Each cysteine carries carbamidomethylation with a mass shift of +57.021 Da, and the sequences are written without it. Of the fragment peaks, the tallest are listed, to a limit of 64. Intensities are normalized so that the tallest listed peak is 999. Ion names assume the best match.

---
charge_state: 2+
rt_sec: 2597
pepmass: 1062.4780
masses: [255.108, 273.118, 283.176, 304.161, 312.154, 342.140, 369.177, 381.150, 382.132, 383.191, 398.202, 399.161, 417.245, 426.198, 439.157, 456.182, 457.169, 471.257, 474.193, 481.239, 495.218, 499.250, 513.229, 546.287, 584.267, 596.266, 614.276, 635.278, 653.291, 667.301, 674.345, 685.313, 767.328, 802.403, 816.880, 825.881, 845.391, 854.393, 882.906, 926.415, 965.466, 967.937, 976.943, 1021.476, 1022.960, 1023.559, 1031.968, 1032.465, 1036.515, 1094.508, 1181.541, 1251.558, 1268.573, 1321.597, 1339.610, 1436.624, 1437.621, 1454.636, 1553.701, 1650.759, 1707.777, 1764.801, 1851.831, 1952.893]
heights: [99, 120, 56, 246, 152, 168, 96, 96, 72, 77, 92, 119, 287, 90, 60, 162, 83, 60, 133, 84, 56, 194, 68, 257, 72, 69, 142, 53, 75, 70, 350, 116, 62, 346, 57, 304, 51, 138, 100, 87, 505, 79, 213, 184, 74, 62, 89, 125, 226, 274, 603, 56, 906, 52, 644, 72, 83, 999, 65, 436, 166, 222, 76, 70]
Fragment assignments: [(255.108, "b2-H2O+"), (273.118, "b2+"), (304.161, "y2+"), (312.154, "PVD internal"), (342.140, "b3-H2O+"), (369.177, "GPVD internal"), (383.191, "PVDA internal"), (399.161, "b4-H2O+"), (417.245, "y3+"), (456.182, "b5-H2O+"), (457.169, "b5-NH3+"), (474.193, "b5+"), (499.250, "QQEL internal"), (546.287, "y4+"), (653.291, "b7-NH3+"), (674.345, "y5+"), (767.328, "b8-H2O+"), (802.403, "y6+"), (816.880, "y14-H2O++"), (825.881, "y14++"), (845.391, "y15-H2O++"), (854.393, "y15++"), (882.906, "y16++"), (926.415, "y17++"), (965.466, "y7+"), (967.937, "y18-H2O++"), (976.943, "y18++"), (1094.508, "y8+"), (1181.541, "y9+"), (1268.573, "y10+"), (1321.597, "y11-H2O+"), (1339.610, "y11+"), (1436.624, "y12-H2O+"), (1437.621, "y12-NH3+"), (1454.636, "y12+"), (1553.701, "y13+"), (1650.759, "y14+"), (1707.777, "y15+"), (1764.801, "y16+"), (1851.831, "y17+"), (1952.893, "y18+")]
Rank 1: (+43.01)-QTSGGPVDASSEYQQELER (confident)
Modified residues: carbamylation on the N-terminus
Calculated mass: 2122.9403 Da
Cleavages seen: 17 of 18
Taxon: Homo sapiens
Order not fixed by the main ion series: E18-R19

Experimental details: The sample originates from Homo sapiens. Conditions of this sample: strain: BT-474; material: cultured breast cancer cells; extract: full proteome, hydrophilic strong anion exchange fractionation; fraction: 16. The digest was prepared with trypsin. Fragmented by HCD.